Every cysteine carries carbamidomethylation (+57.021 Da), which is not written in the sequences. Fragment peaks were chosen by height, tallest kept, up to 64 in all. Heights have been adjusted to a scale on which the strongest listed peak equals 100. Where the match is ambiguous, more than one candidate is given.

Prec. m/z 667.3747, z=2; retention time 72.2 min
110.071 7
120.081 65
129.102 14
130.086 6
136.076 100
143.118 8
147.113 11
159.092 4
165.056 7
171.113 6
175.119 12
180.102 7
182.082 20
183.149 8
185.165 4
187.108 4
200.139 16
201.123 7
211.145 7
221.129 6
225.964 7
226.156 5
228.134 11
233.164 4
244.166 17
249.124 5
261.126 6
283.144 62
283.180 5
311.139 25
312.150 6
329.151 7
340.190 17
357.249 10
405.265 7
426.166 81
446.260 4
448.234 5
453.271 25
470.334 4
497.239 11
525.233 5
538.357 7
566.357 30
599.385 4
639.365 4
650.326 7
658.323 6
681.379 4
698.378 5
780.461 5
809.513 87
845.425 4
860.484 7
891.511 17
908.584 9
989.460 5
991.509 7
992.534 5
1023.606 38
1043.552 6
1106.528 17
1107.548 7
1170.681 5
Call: YFDVPIEILPK (confidence 99%)
Mass error: +1.4 ppm
Bonds covered: 9 of 10
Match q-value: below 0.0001
Observed mass: 1332.735 Da
Order taken from the database: P5-I6
Matched peaks: imm(Y) 136.076, y_7 809.513, b_3 426.166, imm(F) 120.081, a_2 283.144, y_9 1023.606, int(PIEIL) 566.357, int(PIEI) 453.271, b_2 311.139, y_2 244.166, y_1-H2O 129.102, y_1 147.113, a_4 497.239, y_3 357.249, y_8 908.584, int(PI-CO) 183.149, y_7²⁺ 405.265, int(PI) 211.145, y_1-NH3 130.086, y_2-H2O 226.156, y_10 1170.681, b_4 525.233, y_4 470.334, y_5 599.385

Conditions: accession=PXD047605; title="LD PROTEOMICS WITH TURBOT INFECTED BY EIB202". Organism(s): Scophthalmus maximus. Proteins were subjected to digestion with trypsin. The measurements used Q Exactive HF as the mass spectrometer and HCD for fragmentation.